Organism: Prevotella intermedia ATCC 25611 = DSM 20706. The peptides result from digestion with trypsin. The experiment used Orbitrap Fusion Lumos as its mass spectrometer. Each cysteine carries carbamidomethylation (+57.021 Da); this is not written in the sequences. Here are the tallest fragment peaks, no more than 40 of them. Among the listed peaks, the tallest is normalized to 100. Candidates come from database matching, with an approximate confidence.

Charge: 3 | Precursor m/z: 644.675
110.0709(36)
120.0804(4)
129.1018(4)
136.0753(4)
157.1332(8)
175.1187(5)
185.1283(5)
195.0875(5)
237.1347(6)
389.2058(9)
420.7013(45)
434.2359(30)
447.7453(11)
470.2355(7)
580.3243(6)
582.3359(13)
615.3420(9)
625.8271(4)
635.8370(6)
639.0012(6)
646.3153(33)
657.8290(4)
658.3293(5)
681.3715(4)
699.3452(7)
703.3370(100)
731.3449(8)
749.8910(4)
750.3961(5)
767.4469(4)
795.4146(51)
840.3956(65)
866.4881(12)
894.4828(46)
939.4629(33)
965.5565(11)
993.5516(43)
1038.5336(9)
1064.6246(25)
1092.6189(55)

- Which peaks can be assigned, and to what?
  175.1187  y1
434.2359  y4
646.3153  y6
703.3370  y7
840.3956  y8
420.7013  y8^2+
939.4629  y9
470.2355  y9^2+
1038.5336  y10
580.3243  b4
681.3715  b5
795.4146  b6
894.4828  b7
447.7453  b7^2+
993.5516  b8
1092.6189  b9
615.3420  b10^2+
749.8910  b13^2+
389.2058  b6-18^2+
866.4881  a7
965.5565  a8
1064.6246  a9
639.0012  precursor-17^3+
195.0875  int(HG)
237.1347  int(VH)
110.0709  imm. H
120.0804  imm. F
136.0753  imm. Y
750.3961  b13^2+ iso1

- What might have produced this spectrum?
  RFYITNVVVHGPDGTTR - 0.99

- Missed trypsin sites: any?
  Missed cleavage count: 1; located after R1.

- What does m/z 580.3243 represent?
  The peak at m/z 580.3243 belongs to b4, i.e. the first 4 residues (RFYI), charge 1+.

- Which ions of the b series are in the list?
  b4, b5, b6, b7, b8, b9, b10 and b13.

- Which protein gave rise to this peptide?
  Gliding motility protein GldM (CTM58_06745, A0A2G9IHS1), residues 501 to 517 (not unique: other genes encoding it, 9).